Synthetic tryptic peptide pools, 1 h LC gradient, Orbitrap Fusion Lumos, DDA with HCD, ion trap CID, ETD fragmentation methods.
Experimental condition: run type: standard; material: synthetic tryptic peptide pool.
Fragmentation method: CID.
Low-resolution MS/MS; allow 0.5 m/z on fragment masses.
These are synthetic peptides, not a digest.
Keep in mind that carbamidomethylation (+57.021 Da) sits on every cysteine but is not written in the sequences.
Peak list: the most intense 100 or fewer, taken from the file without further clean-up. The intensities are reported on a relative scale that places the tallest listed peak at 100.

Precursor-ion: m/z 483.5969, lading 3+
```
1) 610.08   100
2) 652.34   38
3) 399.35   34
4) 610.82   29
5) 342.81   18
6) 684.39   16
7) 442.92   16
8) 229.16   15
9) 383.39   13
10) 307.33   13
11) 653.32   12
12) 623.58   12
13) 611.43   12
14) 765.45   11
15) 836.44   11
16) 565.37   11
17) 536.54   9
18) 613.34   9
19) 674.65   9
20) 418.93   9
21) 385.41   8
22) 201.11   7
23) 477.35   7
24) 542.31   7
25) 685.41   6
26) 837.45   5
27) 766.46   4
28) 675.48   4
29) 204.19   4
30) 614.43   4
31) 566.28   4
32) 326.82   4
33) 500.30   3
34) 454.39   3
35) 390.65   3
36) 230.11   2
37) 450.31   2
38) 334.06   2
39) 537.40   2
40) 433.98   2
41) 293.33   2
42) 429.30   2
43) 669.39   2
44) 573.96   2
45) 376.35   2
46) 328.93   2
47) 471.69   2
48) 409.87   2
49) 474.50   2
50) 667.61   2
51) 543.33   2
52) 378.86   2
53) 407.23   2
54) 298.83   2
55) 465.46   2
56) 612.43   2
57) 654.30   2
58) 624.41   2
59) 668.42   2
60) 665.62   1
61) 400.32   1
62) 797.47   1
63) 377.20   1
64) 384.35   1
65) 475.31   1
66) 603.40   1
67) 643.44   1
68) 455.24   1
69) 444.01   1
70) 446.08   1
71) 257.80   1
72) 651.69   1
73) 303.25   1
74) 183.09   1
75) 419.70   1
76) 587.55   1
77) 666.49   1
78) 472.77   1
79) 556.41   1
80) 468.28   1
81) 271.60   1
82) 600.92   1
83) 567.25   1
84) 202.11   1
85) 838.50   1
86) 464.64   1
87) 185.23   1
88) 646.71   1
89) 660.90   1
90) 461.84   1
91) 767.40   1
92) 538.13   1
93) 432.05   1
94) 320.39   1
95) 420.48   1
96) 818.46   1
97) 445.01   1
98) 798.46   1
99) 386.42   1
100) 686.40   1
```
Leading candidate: KN[+0.9840]GQLAAISDFVGK
P(correct): 95%
Lower-ranked matches: n/a
PTMs: deamidation on N2
Monoisotopic mass: 1447.7671 Da
Precursor error: +1.2 ppm
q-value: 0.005
Measured neutral mass: 1447.769 Da
Labelled peaks: 204.19 is y2+, 450.31 is y4+, 565.37 is y5+, 652.34 is y6+, 326.82 is y6++, 765.45 is y7+, 383.39 is y7++, 836.44 is y8+, 418.93 is y8++, 454.39 is y9++, 429.30 is b4+, 542.31 is b5+, 613.34 is b6+, 307.33 is b6++, 684.39 is b7+, 342.81 is b7++, 399.35 is b8++, 442.92 is b9++, 500.30 is b10++, 573.96 is b11++, 623.58 is b12++, 543.33 is b5+ M+1, 566.28 is y5+ M+1, 653.32 is y6+ M+1, 685.41 is b7+ M+1, 766.46 is y7+ M+1, 837.45 is y8+ M+1